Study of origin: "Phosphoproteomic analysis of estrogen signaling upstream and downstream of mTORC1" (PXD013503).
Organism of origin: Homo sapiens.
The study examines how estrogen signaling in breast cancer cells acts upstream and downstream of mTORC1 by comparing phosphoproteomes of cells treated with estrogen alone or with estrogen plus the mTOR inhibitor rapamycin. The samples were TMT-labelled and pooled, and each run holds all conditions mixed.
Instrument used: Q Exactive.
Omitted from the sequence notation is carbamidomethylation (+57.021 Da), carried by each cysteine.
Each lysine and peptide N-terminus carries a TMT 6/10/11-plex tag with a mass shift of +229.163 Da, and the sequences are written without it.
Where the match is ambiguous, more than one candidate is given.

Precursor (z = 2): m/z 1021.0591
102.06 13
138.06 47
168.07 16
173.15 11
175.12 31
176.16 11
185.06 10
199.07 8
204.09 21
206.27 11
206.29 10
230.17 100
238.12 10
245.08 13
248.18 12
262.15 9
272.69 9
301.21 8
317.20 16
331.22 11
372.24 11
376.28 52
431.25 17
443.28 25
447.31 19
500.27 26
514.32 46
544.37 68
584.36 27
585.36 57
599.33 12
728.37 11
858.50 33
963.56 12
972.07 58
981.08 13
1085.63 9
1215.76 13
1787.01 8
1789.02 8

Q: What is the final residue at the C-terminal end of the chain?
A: The residue is arginine (R).

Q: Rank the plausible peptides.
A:
1. SNS(ph)VEKPVSSILSR (99%)

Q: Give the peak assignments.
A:
ion	m/z
tag ion	230.17
prec-H3PO4++	972.07
y8	858.50
y1	175.12
internal EKP	584.36
b3-H3PO4	500.27
b2	431.25
b1	317.20
y9	1215.76
immonium E	102.06
b4-H3PO4	599.33
b5-H3PO4	728.37
y2	262.15
b6-H3PO4	1085.63

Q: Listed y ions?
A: y1, y2, y8 and y9.

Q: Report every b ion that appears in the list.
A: b1 and b2.

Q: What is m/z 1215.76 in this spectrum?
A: For m/z 1215.76, the assignment is y9: the last 9 residues (KPVSSILSR), charge 1+.